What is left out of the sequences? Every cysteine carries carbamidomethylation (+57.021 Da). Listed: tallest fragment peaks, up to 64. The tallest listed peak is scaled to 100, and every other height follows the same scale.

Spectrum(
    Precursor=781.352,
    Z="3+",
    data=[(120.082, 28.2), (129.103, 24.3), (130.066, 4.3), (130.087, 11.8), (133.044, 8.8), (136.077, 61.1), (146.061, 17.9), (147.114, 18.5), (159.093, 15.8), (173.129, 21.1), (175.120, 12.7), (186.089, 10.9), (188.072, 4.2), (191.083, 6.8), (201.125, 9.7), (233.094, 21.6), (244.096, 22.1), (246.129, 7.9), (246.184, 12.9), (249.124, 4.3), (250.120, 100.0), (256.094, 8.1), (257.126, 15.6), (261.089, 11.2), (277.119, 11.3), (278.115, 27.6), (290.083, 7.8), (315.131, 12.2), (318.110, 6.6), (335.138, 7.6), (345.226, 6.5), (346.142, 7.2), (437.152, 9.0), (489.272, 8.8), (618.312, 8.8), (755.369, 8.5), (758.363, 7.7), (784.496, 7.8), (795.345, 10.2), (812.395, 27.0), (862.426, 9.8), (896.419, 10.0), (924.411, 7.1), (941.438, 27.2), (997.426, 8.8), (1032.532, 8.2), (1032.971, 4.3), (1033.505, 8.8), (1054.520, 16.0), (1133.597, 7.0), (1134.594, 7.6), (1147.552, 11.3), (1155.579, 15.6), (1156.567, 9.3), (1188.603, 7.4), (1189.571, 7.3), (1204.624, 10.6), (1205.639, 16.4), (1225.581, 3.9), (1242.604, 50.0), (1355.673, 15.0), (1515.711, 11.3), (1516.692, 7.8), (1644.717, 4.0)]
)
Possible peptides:
1. NYGSEFECISTLEGHENEVK [99%]
Modified residues: only the fixed ones | Theoretical neutral mass: 2341.0169 Da | Cleavages seen: 15 of 19 | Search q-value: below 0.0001
Assigned peaks:
120.082 → imm F
129.103 → y(1)-H2O
130.087 → y(1)-NH3
133.044 → imm C(cam)
136.077 → imm Y
147.114 → y(1)
173.129 → internal-IS-CO
201.125 → internal-IS
244.096 → internal-EN
246.184 → y(2)
249.124 → internal-EF-CO
250.120 → a(2)
261.089 → b(2)-NH3
277.119 → internal-EF
278.115 → b(2)
290.083 → internal-EC
318.110 → b(3)-NH3
335.138 → b(3)
437.152 → internal-FEC
489.272 → y(4)
618.312 → y(5)
755.369 → y(6)
758.363 → y(13)++
812.395 → y(7)
896.419 → y(15)++
924.411 → y(8)-NH3
941.438 → y(8)
1032.971 → y(18)++
1054.520 → y(9)
1155.579 → y(10)
1225.581 → y(11)-NH3
1242.604 → y(11)
1355.673 → y(12)
1515.711 → y(13)

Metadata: The sample analysed here came from Arabidopsis thaliana. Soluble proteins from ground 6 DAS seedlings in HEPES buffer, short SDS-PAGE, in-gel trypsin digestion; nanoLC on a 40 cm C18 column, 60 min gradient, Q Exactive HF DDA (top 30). Sample details: strain: Col-0; genotype: wild type; material: seedlings (cotyledons); treatment: lincomycin; time: 6 days after sowing; extract: soluble protein fraction. Digested with trypsin.